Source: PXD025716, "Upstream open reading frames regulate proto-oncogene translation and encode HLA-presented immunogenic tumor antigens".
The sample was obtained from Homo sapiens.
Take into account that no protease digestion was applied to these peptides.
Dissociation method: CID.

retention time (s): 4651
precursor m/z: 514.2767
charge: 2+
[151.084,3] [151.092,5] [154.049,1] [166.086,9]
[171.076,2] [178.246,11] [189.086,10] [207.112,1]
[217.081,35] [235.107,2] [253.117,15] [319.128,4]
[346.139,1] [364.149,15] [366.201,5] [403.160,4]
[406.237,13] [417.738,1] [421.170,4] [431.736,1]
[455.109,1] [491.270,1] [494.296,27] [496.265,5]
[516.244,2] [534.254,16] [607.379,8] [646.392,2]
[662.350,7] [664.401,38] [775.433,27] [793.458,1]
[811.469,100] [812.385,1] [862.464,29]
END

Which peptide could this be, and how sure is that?
SEFGLKISF
Probability correct: 99%

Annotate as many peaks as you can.
y7 (811.469), y6 (664.401), b2 (217.081), b8 (862.464), y4 (494.296), b7 (775.433), b5 (534.254), y2 (253.117), b3 (364.149), y7^2+ (406.237), a2 (189.086), y1 (166.086), y5 (607.379), b6 (662.350), y3 (366.201), b4-H2O (403.160), b4 (421.170), y6-H2O (646.392), y2-H2O (235.107), b5-H2O (516.244), b3-H2O (346.139), y7-H2O (793.458), b8^2+ (431.736)